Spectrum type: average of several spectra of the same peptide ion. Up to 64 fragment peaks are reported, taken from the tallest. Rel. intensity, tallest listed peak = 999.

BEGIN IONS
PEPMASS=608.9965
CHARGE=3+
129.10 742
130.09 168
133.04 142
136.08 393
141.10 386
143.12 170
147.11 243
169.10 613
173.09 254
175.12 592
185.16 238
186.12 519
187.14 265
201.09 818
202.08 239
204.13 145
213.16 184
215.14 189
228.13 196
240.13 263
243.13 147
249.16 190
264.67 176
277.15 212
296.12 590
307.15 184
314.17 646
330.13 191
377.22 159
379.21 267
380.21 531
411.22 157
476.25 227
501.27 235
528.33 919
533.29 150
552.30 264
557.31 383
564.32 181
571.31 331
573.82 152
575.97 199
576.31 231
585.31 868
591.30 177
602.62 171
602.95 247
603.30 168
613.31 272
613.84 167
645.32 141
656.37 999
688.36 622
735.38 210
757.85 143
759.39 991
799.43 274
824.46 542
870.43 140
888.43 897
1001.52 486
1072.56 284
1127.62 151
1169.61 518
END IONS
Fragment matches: {"b6": 656.37, "y6": 759.39, "y4": 528.33, "y7": 888.43, "y10²⁺": 585.31, "internal EA": 201.09, "a1": 129.10, "internal ALE": 314.17, "y5": 688.36, "internal PA": 169.10, "y1": 175.12, "b8": 824.46, "y10": 1169.61, "y8": 1001.52, "internal PA-CO": 141.10, "b5": 557.31, "y9": 1072.56, "y14²⁺": 799.43, "internal EA-CO": 173.09, "internal SN": 202.08, "y8²⁺": 501.27, "y10-H2O²⁺": 576.31, "y13²⁺": 735.38, "b2": 228.13, "internal LE-CO": 215.14, "y4²⁺": 264.67, "b7²⁺": 377.22, "internal PALE": 411.22, "y14³⁺": 533.29, "internal LE": 243.13, "C(cam) immonium": 133.04, "y7-H2O": 870.43}
Best hit: (+57.02)-VAKSNVPALEAC(+57.02)PQKR, probability 0.90 or VAK(+57.02)SNVPALEAC(+57.02)PQKR, probability 0.05
The peaks do not settle the modification site.
Mods: carbamidomethylation on the N-terminus and carbamidomethylation on C12 | Explained intensity: 65% | Bond coverage: 11 of 15 | Protein: Small ribosomal subunit protein uS12 (rpsL, P0A7S3) | Location: 16-31

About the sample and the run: Species sampled: Escherichia coli. Dissociation method: HCD.